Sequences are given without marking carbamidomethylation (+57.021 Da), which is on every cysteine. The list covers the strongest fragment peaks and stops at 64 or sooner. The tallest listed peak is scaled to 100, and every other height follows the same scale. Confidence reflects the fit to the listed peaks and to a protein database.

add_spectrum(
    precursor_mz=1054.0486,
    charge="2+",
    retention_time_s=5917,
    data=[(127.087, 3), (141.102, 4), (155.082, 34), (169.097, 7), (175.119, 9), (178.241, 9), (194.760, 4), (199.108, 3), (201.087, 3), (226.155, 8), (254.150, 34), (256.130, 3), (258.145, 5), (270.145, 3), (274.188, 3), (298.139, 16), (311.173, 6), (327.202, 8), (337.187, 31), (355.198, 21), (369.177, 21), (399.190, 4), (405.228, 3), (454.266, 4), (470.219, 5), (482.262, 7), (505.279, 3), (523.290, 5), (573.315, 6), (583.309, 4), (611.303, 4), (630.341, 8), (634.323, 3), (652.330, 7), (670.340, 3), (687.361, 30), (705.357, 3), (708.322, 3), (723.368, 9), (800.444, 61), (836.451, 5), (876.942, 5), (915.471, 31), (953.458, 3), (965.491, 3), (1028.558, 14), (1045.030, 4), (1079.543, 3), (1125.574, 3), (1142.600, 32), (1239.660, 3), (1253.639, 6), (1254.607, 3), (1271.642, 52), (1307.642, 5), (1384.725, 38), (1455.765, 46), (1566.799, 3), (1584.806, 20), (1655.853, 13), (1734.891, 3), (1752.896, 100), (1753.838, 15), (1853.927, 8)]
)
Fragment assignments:
ion	m/z
y1	175.119
y2	274.188
y3	405.228
y5	573.315
y6	630.341
y7	687.361
y8	800.444
y9	915.471
y10	1028.558
y11	1142.600
y12	1271.642
y13	1384.725
y14	1455.765
y15	1584.806
y16	1655.853
y17	1752.896
y18	1853.927
b2	155.082
b3	254.150
b4	355.198
b6	523.290
b7	652.330
b8	723.368
b9	836.451
b10	965.491
b11	1079.543
b13	1307.642
y7-NH3	670.340
y11-NH3	1125.574
y12-H2O	1253.639
y12-NH3	1254.607
y15-H2O	1566.799
y17-H2O	1734.891
b4-H2O	337.187
b6-H2O	505.279
b7-H2O	634.323
b8-H2O	705.357
a2	127.087
a3	226.155
a4	327.202
int. PA-CO	141.102
int. PA	169.097
int. TP	199.108
int. AE	201.087
int. GVT	258.145
int. TPA	270.145
int. PAE	298.139
int. PAEA	369.177
int. TPAE	399.190
int. PAEAI	482.262
int. PAEAIE	611.303
Suggested sequence: PGVTPAEAIENIDIGGPAMVR
Match probability: 99%
Modifications: none; Elemental formula: C91H151N25O30S; Theoretical neutral mass: 2106.0779 Da; Mass error: +2.2 ppm; Bond coverage: 18 of 20; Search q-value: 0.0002; Precursor neutral mass: 2106.083 Da; Residues the ladder does not order: P1-G2, P17-A18

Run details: Sample organism: Moorella thermoacetica ATCC 39073. Sample details: strain: ATCC 39073. Enzyme: trypsin. Instrument: Orbitrap Fusion Lumos; fragmentation: HCD.